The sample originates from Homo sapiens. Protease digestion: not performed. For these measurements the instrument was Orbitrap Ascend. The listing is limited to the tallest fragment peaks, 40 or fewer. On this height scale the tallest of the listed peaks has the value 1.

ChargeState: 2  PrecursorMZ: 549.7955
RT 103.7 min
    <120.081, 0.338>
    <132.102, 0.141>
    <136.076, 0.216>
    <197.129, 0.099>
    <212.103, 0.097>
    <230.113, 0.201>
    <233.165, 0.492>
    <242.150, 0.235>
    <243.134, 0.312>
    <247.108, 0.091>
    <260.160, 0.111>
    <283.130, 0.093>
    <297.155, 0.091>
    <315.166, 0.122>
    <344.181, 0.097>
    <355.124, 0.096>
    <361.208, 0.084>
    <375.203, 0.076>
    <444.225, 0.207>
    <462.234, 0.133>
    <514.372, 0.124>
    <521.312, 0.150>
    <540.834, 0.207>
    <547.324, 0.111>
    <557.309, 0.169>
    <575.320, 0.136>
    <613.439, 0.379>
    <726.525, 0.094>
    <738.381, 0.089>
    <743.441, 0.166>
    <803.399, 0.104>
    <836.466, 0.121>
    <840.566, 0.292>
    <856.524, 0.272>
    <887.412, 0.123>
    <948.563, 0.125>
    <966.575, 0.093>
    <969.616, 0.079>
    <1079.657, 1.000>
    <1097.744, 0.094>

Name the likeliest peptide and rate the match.
FLNSIYTQL
How sure: 0.99
Runners-up: n/a

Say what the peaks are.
{"Imm-F": 120.081, "y1": 132.102, "Imm-Y": 136.076, "a2": 233.165, "y2-H2O": 242.150, "y2-NH3": 243.134, "y2": 260.160, "LNS-H2O internal": 297.155, "LNS internal": 315.166, "y3-NH3": 344.181, "y3": 361.208, "b3": 375.203, "b4-H2O": 444.225, "b4": 462.234, "a5": 547.324, "b5-H2O": 557.309, "b5": 575.320, "b6": 738.381}
Apparently also in the isolation window: QENIVRILL/2 at m/z 549.34, with y4 514.372, y5 613.439, y6 726.525, y7 840.566, b8 966.575, y8 969.616